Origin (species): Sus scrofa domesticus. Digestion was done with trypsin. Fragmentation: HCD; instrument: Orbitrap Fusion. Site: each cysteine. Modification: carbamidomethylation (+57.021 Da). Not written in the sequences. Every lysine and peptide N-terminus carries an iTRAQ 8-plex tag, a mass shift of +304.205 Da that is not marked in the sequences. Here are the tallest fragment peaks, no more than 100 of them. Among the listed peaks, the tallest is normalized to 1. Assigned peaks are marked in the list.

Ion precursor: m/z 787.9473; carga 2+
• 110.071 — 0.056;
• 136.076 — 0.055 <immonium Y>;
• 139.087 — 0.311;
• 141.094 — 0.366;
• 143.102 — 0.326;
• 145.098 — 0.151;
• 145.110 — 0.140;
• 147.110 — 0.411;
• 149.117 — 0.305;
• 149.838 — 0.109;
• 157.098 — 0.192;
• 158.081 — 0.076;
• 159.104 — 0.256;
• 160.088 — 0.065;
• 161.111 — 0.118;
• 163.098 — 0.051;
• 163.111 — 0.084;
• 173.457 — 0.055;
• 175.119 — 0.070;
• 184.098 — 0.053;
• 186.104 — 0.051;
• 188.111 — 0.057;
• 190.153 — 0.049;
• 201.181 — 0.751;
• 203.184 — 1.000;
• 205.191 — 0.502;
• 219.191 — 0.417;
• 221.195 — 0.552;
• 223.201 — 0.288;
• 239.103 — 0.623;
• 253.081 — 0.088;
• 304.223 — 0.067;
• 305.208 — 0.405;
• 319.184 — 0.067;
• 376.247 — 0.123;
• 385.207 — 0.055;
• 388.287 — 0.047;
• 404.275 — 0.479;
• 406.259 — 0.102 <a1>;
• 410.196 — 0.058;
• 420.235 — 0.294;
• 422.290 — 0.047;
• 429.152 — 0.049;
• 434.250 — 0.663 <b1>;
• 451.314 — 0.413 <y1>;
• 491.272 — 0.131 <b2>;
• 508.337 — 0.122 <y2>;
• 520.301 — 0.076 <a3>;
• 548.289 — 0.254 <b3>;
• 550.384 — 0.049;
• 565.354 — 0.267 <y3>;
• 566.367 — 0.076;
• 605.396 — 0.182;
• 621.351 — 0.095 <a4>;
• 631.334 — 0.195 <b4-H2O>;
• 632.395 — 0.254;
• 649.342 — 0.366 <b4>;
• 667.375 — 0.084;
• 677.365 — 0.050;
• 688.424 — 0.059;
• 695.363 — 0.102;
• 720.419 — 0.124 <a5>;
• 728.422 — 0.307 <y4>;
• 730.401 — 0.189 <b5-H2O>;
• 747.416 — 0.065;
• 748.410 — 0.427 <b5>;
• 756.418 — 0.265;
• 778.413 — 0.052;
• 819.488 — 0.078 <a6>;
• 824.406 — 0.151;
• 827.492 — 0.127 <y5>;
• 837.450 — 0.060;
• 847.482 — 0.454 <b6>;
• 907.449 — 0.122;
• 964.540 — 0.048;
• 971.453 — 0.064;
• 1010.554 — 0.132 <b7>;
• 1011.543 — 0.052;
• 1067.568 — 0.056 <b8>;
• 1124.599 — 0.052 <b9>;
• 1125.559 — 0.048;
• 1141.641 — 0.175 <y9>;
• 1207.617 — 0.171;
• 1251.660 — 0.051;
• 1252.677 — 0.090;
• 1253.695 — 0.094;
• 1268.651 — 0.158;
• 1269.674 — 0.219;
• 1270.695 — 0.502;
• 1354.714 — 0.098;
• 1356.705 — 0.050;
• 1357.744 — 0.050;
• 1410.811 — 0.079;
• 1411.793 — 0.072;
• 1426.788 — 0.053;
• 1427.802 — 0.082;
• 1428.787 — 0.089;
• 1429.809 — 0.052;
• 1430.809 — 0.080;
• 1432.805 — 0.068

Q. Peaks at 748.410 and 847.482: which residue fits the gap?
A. The spacing of 99.072 matches valine (V), whose residue mass is 99.068.

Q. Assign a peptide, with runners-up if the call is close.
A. EGGTVVYGGK
Probability: 0.99

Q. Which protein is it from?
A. Alpha-aminoadipic semialdehyde dehydrogenase (A0A481AQ46), residues 409 to 418; number of other genes with the same peptide: 22.